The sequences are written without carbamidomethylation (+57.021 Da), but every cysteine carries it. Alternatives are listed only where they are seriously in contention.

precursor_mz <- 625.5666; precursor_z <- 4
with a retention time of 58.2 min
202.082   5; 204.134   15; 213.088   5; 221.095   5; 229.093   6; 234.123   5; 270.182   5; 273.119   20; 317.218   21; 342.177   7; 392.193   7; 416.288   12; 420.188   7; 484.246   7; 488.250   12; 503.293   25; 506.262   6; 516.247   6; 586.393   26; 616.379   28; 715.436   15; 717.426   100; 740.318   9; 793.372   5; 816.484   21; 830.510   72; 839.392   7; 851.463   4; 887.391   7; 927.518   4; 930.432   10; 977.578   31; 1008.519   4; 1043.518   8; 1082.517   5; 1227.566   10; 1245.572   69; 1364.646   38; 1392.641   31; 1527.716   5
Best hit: YDKVDATHLSDFYQTEGIVLGK - almost certain, 99%
Modifications: none
Elemental formula: C113H171N27O37
Calculated monoisotopic mass: 2498.2329 Da
Precursor error: +1.7 ppm
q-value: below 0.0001
Residues whose order the peaks leave open: Y1-V4, D5-T7, S10-D11, Y13-Q14, G17-I18, G21-K22
Fragment ions:
ion	m/z
y2	204.134
internal GIV	270.182
y3	317.218
y4	416.288
b4-H2O	488.250
b4	506.262
y6	586.393
y7	715.436
b7	793.372
y8	816.484
y9-NH3	927.518
b8	930.432
b9	1043.518
b11-H2O	1227.566
b11	1245.572
a12	1364.646
b12	1392.641
Looks chimeric with: TGNFLTISIGAR (2+, m/z 625.35): b3 273.119, b4 420.188, y5 503.293, y6 616.379, y7 717.426, y8 830.510, y9 977.578

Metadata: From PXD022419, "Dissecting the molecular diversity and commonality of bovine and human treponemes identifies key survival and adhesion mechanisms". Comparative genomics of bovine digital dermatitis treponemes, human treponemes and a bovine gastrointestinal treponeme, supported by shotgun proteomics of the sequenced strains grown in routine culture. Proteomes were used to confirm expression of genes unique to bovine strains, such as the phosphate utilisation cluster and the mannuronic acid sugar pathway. Sample details: organism: Treponema phagedenis; material: cell pellet. Digestion protease: trypsin. Instrument used: Q Exactive.